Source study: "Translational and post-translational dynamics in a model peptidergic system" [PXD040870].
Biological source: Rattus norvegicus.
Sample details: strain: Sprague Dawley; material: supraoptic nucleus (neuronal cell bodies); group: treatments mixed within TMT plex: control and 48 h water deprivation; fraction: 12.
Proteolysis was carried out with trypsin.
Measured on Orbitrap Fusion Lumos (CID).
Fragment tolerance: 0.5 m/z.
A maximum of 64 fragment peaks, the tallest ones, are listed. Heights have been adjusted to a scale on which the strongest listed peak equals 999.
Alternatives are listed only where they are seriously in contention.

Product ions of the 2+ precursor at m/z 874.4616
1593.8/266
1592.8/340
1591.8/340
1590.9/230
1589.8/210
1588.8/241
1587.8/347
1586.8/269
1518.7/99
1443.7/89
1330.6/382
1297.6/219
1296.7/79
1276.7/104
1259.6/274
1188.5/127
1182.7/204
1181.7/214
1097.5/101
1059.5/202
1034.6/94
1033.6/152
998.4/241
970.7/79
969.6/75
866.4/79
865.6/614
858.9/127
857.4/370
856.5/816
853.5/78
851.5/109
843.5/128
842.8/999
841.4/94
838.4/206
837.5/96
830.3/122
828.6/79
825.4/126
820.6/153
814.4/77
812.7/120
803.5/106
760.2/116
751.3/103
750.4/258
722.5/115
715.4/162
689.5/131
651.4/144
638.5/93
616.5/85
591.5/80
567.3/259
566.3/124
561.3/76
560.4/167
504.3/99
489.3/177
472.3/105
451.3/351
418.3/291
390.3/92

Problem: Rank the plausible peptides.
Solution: [+304.2071]-LAAENTENESLPR (0.99)

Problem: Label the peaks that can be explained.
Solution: 390.3 a1; 418.3 b1; 472.3 y4; 489.3 b2; 560.4 b3; 561.3 b3 iso1; 689.5 b4; 715.4 y6; 803.5 b5; 865.6 precursor-H2O++; 1033.6 b7; 1034.6 b7 iso1; 1059.5 y9; 1188.5 y10; 1259.6 y11; 1276.7 b9; 1330.6 y12

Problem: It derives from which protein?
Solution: Death-inducer obliterator 1 (Dido1, A0A8I5ZXE0), residues 1564 to 1576.

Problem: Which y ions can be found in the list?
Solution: y4, y6, y9, y10, y11 and y12.